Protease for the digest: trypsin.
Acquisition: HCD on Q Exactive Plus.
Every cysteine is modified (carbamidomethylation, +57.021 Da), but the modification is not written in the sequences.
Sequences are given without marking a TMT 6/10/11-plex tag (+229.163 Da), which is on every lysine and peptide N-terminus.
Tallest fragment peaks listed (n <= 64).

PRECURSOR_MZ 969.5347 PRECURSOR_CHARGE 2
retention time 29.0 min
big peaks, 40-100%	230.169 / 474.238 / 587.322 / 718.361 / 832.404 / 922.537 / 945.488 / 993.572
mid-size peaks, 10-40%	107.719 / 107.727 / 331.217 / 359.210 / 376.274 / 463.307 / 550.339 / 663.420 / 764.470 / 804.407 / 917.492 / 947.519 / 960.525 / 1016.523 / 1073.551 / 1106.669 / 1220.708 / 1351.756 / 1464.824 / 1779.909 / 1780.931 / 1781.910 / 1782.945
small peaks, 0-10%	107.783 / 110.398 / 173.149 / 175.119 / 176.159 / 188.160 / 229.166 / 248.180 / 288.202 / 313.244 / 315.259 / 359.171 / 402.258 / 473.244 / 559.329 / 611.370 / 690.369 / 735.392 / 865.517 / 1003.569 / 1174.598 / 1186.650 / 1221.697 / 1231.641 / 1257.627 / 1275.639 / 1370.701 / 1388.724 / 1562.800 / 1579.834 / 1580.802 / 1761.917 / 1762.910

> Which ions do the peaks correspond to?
{"b2": 474.238, "b5": 832.404, "cleaved tag": 230.169, "y8": 993.572, "b6": 945.488, "y7": 922.537, "b3": 587.322, "b4": 718.361, "y3": 550.339, "b7": 1016.523, "prec-H2O^2": 960.525, "y2": 463.307, "y1": 376.274, "y10": 1220.708, "b1": 359.210, "y5": 764.470, "y12": 1464.824, "y4": 663.420, "a6": 917.492, "a1": 331.217, "b8": 1073.551, "a5": 804.407, "y6": 865.517, "a4": 690.369, "b9": 1174.598, "b10-H2O": 1257.627, "a3": 559.329, "b10": 1275.639, "b11": 1388.724, "internal LMN": 359.171, "b13": 1562.800}

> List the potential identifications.
EDLMNIAGTTLSSK, 0.99

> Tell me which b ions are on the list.
b1, b2, b3, b4, b5, b6, b7, b8, b9, b10, b11 and b13.